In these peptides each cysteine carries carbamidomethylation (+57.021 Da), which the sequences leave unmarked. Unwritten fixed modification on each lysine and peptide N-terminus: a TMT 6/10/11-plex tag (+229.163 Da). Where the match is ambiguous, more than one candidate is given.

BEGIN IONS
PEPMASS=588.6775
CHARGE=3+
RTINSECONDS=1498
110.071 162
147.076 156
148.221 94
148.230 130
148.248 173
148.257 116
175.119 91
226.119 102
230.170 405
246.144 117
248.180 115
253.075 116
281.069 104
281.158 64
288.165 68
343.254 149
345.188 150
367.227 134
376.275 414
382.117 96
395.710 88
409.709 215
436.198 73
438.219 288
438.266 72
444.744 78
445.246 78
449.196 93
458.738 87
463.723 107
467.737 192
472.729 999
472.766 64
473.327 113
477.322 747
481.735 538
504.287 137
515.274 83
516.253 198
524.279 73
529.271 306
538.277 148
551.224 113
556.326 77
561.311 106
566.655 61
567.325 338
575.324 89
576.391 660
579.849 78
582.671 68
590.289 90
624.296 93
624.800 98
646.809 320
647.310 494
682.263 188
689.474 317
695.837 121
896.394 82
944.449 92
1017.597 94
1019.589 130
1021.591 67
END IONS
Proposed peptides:
* HHGQEGSILVTK	confident, 99%
Modified residues: only the fixed ones
Monoisotopic mass: 1763.0096 Da
Error: +0.6 ppm
Explained intensity: 52%
Backbone bonds with an ion: 11 of 11
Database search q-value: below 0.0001
Taxon: Felis catus
Order not shown by the fragments: none
Interpreted peaks:
| m/z | ion |
|---|---|
| 110.07 | imm H |
| 230.17 | cleaved tag |
| 281.16 | b3++ |
| 345.19 | b4++ |
| 367.23 | b1 |
| 376.28 | y1 |
| 409.71 | b5++ |
| 438.22 | b6++ |
| 472.73 | b7-H2O++ |
| 477.32 | y2 |
| 481.74 | b7++ |
| 504.29 | b2 |
| 529.27 | b8-H2O++ |
| 538.28 | b8++ |
| 561.31 | b3 |
| 576.39 | y3 |
| 582.67 | precursor-H2O+++ |
| 689.47 | y4 |
| 944.45 | b7-H2O |

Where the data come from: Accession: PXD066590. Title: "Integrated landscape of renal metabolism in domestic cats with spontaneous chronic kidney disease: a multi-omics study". The sample was taken from Felis catus. Conditions of this sample: material: kidney cortex. For digestion, trypsin was used. The peptides were measured on Orbitrap Fusion Lumos.